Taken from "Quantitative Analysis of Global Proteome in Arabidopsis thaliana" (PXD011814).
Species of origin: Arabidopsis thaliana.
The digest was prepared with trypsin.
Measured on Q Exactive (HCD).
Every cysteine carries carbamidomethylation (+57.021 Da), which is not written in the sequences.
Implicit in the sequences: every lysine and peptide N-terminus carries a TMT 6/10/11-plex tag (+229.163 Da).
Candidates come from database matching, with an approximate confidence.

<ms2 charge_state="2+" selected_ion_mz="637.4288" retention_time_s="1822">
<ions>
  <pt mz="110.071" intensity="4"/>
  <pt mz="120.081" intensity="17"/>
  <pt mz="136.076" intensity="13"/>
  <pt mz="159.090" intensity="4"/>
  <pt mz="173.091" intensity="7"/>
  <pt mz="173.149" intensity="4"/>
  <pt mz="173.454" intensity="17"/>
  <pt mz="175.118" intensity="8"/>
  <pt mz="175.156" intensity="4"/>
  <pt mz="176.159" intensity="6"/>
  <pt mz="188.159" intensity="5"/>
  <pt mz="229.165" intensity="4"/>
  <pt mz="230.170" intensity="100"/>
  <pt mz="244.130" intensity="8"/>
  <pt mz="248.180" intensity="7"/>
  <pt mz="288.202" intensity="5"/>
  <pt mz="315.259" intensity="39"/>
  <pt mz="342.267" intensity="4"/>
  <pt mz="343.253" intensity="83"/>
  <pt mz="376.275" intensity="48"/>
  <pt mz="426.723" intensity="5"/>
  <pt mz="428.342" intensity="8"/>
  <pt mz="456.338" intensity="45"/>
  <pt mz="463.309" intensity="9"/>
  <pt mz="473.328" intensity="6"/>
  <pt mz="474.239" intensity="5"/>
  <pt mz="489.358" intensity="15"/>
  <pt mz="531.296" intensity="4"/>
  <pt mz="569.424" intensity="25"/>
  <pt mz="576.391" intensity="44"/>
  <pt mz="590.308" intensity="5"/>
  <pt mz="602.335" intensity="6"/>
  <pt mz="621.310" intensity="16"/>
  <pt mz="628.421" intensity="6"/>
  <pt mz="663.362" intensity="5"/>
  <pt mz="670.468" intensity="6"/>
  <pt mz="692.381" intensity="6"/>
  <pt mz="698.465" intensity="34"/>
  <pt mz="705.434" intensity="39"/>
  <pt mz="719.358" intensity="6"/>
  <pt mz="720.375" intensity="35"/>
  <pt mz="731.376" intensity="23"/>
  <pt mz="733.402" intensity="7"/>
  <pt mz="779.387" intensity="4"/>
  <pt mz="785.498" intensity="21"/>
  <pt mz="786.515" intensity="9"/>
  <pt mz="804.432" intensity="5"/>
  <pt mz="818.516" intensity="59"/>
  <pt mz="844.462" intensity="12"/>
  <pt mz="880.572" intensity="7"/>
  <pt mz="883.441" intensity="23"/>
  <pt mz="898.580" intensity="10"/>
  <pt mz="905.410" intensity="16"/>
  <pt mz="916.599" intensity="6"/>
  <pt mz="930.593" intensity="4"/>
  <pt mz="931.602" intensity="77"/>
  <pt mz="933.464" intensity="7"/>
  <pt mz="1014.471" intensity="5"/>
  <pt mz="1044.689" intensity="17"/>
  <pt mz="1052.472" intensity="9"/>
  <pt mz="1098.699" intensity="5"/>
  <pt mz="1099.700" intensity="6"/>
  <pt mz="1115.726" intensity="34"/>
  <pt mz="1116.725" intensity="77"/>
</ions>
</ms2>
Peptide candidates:
1. IILESLK	0.99
Molecular formula: C54[13C]8H110N10[15N]2O15
Matched intensity: 57%
Bond coverage: 6 of 6
Precursor neutral mass: 1272.843 Da
Stretches of unproven order: none
Fragment assignments:
- 230.170: whole tag
- 315.259: a_1
- 343.253: b_1
- 376.275: y_1
- 428.342: a_2
- 456.338: b_2
- 489.358: y_2
- 569.424: b_3
- 576.391: y_3
- 628.421: precursor-H2O^2
- 670.468: a_4
- 698.465: b_4
- 705.434: y_4
- 785.498: b_5
- 818.516: y_5
- 880.572: b_6-H2O
- 898.580: b_6
- 931.602: y_6